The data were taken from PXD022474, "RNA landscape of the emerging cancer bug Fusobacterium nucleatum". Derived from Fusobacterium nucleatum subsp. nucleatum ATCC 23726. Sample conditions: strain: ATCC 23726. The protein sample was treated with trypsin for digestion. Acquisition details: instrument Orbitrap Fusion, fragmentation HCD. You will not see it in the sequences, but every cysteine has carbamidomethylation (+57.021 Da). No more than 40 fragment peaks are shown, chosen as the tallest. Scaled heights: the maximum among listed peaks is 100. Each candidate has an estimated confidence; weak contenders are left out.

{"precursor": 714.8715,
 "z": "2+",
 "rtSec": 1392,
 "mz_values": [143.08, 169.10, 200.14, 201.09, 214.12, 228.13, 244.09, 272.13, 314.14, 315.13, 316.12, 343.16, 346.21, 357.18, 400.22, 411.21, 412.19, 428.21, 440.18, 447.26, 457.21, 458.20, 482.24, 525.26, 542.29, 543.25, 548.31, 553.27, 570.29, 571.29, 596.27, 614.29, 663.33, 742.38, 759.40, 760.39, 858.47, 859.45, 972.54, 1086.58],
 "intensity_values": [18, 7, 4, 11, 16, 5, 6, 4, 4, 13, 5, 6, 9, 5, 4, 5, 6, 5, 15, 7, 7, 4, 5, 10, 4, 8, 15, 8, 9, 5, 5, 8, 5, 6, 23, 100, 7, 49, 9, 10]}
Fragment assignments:
mz,ion
760.39,y8
859.45,y9
143.08,b2
214.12,b3
440.18,b5-NH3
548.31,y6
315.13,AEN internal
201.09,AE internal
1086.58,y11
346.21,y4
570.29,b6
972.54,y10
553.27,b6-NH3
447.26,y5
457.21,b5
742.38,y8-H2O
343.16,b4
244.09,EN internal
357.18,ENI internal
428.21,AENI internal
663.33,y7
228.13,NI internal
200.14,y2-H2O
314.14,PN(deam)T internal
272.13,AAE internal
Match: AAAENIVPN(deam)TTGAAK, 99%
Modifications: deamidation on N9
Molecular formula: C60H101N17O23
Theoretical neutral mass: 1427.7256 Da
Precursor mass error: +2.0 ppm
Intensity explained: 77%
Bond coverage: 10 of 14
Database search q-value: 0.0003
Organism: Fusobacterium nucleatum
Precursor neutral mass: 1427.728 Da